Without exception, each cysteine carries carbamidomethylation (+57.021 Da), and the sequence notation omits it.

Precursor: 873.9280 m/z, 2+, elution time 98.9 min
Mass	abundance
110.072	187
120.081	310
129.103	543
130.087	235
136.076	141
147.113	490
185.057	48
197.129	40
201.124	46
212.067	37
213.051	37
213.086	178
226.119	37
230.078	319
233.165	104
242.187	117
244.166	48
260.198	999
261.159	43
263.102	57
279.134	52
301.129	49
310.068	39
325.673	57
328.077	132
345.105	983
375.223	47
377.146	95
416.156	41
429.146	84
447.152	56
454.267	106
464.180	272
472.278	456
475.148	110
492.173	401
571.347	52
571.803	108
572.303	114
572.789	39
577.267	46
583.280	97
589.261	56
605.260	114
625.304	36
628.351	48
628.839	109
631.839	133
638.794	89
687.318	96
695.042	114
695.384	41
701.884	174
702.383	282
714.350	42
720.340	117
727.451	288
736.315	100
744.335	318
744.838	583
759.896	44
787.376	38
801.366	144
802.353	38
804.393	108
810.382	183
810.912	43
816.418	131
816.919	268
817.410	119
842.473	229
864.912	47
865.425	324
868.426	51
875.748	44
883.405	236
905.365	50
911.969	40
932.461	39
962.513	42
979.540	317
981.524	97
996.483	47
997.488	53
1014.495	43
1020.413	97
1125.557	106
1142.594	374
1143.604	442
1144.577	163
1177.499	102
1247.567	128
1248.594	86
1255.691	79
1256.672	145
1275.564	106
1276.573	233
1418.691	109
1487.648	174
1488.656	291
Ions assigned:
ion	m/z
y1+ +K	147.113
y2+ +L	260.198
y3+ +D	375.223
y4+ +P	472.278
y5+ +V	571.347
y6+ +R	727.451
y7+ +D	842.473
y8+ +H	979.540
y9+ +Y	1142.594
y9++	571.803
y10+ +I	1255.691
y10++	628.351
y11++ +F	701.884
y13++ +ND	816.418
b2+ +DN	230.078
b3+ +D	345.105
b4+ +F	492.173
b5+ +I	605.260
b7+ +YH	905.365
b8+ +D	1020.413
b10+ +RV	1275.564
b12+ +PD	1487.648
b12++	744.335
y1-H2O+	129.103
y1-NH3+	130.087
y2-H2O+	242.187
y4-H2O+	454.267
y8-NH3+	962.513
y9-NH3+	1125.557
b2-H2O+	212.067
b2-NH3+	213.051
b3-NH3+	328.077
b4-NH3+	475.148
a4+	464.180
a5+	577.267
precursor-H2O++	864.912
precursor-NH3++	865.425
int. VP	197.129
int. PD	213.086
int. FI-CO	233.165
int. FI	261.159
int. DF	263.102
int. YH	301.129
int. NDF	377.146
int. YHD	416.156
H immonium	110.072
F immonium	120.081
Y immonium	136.076
y9++ 13C	572.303
y11++ 13C	702.383
y9+ 13C	1143.604
b12+ 13C	1488.656
Rank 1: DNDFIYHDRVPDLK
Certainty: firm
Close rivals: -
Mods: none; Calculated mass: 1745.8373 Da; Error: +2.4 ppm; Matched intensity: 70%; Cleavages seen: 13 of 13; Organism: Homo sapiens; Observed mass: 1745.841 Da

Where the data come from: The sample was sourced from Homo sapiens. Conditions of this sample: method: Q Exactive, LC-MS/MS. Protease: trypsin. Fragmented by HCD.